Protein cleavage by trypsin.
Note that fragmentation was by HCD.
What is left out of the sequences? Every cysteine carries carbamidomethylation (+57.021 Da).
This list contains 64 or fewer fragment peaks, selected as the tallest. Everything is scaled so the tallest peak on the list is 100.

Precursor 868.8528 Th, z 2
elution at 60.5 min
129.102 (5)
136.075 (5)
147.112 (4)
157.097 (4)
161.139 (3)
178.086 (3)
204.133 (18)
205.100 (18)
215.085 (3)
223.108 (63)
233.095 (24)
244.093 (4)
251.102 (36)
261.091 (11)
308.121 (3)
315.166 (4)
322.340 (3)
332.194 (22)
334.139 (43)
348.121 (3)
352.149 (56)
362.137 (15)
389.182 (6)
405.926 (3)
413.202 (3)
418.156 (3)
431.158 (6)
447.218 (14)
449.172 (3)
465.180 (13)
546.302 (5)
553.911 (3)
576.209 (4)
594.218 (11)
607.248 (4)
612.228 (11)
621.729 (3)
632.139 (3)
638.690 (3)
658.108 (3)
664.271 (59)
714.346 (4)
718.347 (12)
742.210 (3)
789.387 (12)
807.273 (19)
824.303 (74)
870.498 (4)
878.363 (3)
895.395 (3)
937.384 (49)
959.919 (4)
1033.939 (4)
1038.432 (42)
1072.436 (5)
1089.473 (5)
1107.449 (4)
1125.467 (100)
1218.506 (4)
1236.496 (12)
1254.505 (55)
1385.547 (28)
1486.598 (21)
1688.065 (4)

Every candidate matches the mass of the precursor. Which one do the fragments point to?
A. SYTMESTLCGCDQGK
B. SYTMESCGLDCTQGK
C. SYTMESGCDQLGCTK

Chosen: A (SYTMESTLCGCDQGK). b and y ions matched: 16 for A, 11 for B and 9 for C.

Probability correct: 99%
Marked peaks:
ion	m/z
y1-H2O	129.102
Imm-Y	136.075
y1	147.112
y2	204.133
int(TM-CO)	205.100
int(TM-H2O)	215.085
a2	223.108
int(TM)	233.095
int(DQ)	244.093
b2	251.102
int(ME)	261.091
y3-NH3	315.166
y3	332.194
b3-H2O	334.139
int(MES)	348.121
b3	352.149
int(TME)	362.137
y4	447.218
int(TMES)	449.172
b4-H2O	465.180
b5-H2O	594.218
y5	607.248
b5	612.228
y6	664.271
y7-NH3	807.273
y7	824.303
y8	937.384
y9	1038.432
y10-H2O	1107.449
y10	1125.467
y11-H2O	1236.496
y11	1254.505
y12	1385.547
y13	1486.598